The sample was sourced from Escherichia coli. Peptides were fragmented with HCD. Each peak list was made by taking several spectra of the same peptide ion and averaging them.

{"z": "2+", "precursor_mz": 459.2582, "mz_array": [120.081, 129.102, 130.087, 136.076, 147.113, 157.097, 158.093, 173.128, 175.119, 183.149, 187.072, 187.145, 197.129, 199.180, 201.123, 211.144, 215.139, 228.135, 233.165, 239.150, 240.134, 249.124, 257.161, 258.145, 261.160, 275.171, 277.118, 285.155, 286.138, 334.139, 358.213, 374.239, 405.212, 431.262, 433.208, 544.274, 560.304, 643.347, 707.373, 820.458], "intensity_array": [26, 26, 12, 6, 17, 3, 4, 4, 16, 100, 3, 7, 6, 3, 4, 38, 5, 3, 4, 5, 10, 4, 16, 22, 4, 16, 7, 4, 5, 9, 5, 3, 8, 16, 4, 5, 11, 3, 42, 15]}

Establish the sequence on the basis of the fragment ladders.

Precursor at m/z 459.2582 and 2+, hence neutral mass 916.502 Da.

y series, C-terminal end first, starting from the mass of water plus a proton (19.018):
y1 147.113: +128.095 = K
y2 275.171: +128.058 = Q
y3 374.239: +99.068 = V
y4 431.262: +57.023 = G
y5 560.304: +129.042 = E
y6 707.373: +147.069 = F
y7 820.458: +113.085 = L/I
Last y ion to whole peptide (MH+): 97.05 = P

b ladder, starting at 1.007 for a proton, read from the N-terminus:
b2 211.144: +210.137 = a gap consistent with L/I + P
b3 358.213: +147.069 = F
b(n) 544.274: +186.061 = a gap consistent with W, or A + D, or E + G
b(n) 643.347: +99.073 = V
What remains between the final b ion and the whole peptide (MH+, less water)? 256.15 = a gap consistent with K + Q

We match the spectrum to PLFEGVQK, calculated mass 916.502 Da. These steps cannot tell L from I.

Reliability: 0.99
Fragment annotation: immonium F at 120.081, y1-H2O at 129.102, y1-NH3 at 130.087, y1 at 147.113, int(GV) at 157.097, a2 at 183.149, int(EG) at 187.072, b2 at 211.144, int(VQ) at 228.135, int(LF-CO) at 233.165, int(FE-CO) at 249.124, y2-H2O at 257.161, y2-NH3 at 258.145, int(LF) at 261.160, y2 at 275.171, int(FE) at 277.118, int(GVQ) at 285.155, int(EGV) at 286.138, int(FEG) at 334.139, b3 at 358.213, y3 at 374.239, y4 at 431.262, int(FEGV) at 433.208, b5 at 544.274, y5 at 560.304, b6 at 643.347, y6 at 707.373, y7 at 820.458